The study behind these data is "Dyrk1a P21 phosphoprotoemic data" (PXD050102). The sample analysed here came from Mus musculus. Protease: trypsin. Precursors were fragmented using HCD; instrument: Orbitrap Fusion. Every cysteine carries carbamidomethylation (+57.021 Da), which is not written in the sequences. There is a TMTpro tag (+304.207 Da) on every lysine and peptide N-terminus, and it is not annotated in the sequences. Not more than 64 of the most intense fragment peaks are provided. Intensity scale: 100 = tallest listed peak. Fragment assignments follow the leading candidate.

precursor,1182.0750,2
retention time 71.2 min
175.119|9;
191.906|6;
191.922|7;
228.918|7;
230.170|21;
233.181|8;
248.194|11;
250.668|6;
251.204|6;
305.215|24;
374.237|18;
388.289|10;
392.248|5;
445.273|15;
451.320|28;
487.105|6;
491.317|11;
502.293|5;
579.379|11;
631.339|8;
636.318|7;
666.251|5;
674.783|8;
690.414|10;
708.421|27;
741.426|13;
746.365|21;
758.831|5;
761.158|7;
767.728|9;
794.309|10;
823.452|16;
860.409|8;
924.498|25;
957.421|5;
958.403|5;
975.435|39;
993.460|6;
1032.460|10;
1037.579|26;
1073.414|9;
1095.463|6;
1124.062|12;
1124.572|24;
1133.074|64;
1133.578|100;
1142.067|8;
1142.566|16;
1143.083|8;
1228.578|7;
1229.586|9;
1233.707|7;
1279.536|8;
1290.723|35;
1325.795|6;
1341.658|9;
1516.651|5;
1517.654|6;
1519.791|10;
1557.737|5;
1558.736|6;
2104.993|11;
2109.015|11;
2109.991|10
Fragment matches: {"parent-H3PO4++ isotope": 1133.578, "parent-H3PO4++": 1133.074, "b7-H3PO4": 975.435, "y9": 1290.723, "y1": 451.320, "y3": 708.421, "y6": 1037.579, "y5": 924.498, "whole tag": 305.215, "b5-H3PO4": 746.365, "y4": 823.452, "b2-H3PO4": 445.273, "y2": 579.379, "y11": 1519.791, "y3-H2O": 690.414, "b8-H3PO4": 1032.460, "b11-H3PO4": 1341.658, "b7": 1073.414, "b10-H3PO4 isotope": 1229.586, "b4-H3PO4": 631.339, "b6-H3PO4": 860.409, "y8": 1233.707, "b10-H3PO4": 1228.578, "b13-H3PO4 isotope": 1558.736, "b3-H3PO4": 502.293, "b13-H3PO4": 1557.737}
Sequence: S[+79.9663]AGEDNDGPVLTDEQK
Probability correct: 99%
Alternatives: none
Modified residues: phosphorylation on S1 | Molecular formula: C83[13C]14H158N21[15N]4O40P | Monoisotopic mass: 2362.1187 Da | Intensity explained: 61% | Backbone bonds with an ion: 9 of 15 | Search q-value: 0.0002 | Organism: Mus musculus | Precursor neutral mass: 2362.135 Da